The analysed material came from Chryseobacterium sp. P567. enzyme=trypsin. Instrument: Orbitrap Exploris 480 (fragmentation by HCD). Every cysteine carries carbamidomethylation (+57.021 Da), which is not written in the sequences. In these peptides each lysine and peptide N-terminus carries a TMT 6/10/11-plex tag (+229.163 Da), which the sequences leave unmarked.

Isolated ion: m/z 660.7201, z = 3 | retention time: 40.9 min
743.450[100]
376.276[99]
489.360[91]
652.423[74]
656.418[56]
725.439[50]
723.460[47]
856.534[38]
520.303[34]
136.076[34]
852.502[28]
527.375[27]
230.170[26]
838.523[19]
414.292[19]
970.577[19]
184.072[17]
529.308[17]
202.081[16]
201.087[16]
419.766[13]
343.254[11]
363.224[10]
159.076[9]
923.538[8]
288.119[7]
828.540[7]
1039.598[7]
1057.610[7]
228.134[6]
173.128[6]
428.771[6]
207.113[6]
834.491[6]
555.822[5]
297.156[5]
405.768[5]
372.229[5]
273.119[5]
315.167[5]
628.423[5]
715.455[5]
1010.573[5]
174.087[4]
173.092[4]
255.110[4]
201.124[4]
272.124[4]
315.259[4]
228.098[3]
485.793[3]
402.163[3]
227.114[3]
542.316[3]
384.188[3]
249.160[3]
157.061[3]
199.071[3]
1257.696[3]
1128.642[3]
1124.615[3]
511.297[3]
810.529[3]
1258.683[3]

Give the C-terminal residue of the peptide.
Lysine [K].

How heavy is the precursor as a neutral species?
By the relation M = (m/z − 1.00728) × 3, M is 1979.138 Da.

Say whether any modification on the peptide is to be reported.
No modification to report.

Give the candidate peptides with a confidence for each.
- IALESINSAEAYLK - 99%

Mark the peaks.
m/z 376.276: y1
m/z 489.360: y2
m/z 652.423: y3
m/z 723.460: y4
m/z 852.502: y5
m/z 923.538: y6
m/z 1010.573: y7
m/z 1124.615: y8
m/z 343.254: b1
m/z 414.292: b2
m/z 527.375: b3
m/z 656.418: b4
m/z 743.450: b5
m/z 856.534: b6
m/z 970.577: b7
m/z 1057.610: b8
m/z 1128.642: b9
m/z 1257.696: b10
m/z 834.491: y5-H2O
m/z 725.439: b5-H2O
m/z 838.523: b6-H2O
m/z 1039.598: b8-H2O
m/z 315.259: a1
m/z 628.423: a4
m/z 715.455: a5
m/z 828.540: a6
m/z 159.076: internal SA
m/z 173.092: internal AE-CO
m/z 173.128: internal SI-CO
m/z 174.087: internal NS-CO
m/z 184.072: internal NS-H2O
m/z 201.087: internal AE
m/z 201.124: internal SI
m/z 202.081: internal NS
m/z 228.134: internal IN
m/z 255.110: internal NSA-H2O
m/z 272.124: internal AEA
m/z 273.119: internal NSA
m/z 288.119: internal SAE
m/z 297.156: internal SIN-H2O
m/z 315.167: internal SIN
m/z 402.163: internal NSAE
m/z 136.076: immonium Y
m/z 230.170: intact tag

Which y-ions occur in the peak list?
y1, y2, y3, y4, y5, y6, y7 and y8.